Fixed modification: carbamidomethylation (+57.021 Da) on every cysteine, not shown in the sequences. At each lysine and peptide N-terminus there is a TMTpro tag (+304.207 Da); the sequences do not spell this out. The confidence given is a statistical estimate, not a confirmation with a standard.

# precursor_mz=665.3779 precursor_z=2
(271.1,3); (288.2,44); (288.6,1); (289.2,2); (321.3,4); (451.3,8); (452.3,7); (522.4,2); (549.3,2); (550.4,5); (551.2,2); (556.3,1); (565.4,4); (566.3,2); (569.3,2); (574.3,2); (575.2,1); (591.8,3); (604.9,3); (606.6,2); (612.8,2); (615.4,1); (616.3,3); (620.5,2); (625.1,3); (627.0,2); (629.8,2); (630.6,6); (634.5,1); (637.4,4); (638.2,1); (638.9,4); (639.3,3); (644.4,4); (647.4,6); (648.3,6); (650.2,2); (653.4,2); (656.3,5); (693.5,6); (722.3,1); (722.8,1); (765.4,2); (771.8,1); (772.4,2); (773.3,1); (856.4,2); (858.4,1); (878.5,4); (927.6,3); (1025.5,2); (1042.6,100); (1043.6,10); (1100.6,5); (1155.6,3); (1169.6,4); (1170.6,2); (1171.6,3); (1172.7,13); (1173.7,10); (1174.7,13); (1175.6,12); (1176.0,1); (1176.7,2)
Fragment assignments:
* 271.1 = y_2-NH3+
* 288.2 = y_2+
* 452.3 = b_1+
* 565.4 = b_2+
* 566.3 = b_2+ isotope
* 637.4 = y_5+
* 693.5 = b_3+
* 765.4 = y_6+
* 878.5 = y_7+
* 927.6 = b_5+
* 1025.5 = b_6-NH3+
* 1042.6 = b_6+
* 1043.6 = b_6+ isotope
* 1155.6 = b_7+
Proposed peptides:
- FLQYADLR [confident]
Modified residues: only the fixed ones; Formula: C56[13C]7H97N13[15N]2O16; Backbone bonds with an ion: 6 of 7; Neutral mass: 1328.741 Da; Stretches of unproven order: Y4-A5

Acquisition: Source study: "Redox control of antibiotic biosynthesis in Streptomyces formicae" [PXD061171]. In terms of species, the sample is from Streptomyces formicae. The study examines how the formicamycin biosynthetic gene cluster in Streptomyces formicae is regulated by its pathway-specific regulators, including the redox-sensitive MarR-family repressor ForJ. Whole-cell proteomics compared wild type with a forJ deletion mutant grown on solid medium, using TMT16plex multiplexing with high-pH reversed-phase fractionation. Recorded for this sample: material: whole-cell biomass; medium: SFM agar; time: 5 days growth. The protein sample was treated with trypsin for digestion. Mass spectrometer: Orbitrap Eclipse. Fragmentation method: CID. Fragment m/z values are accurate only to about 0.5.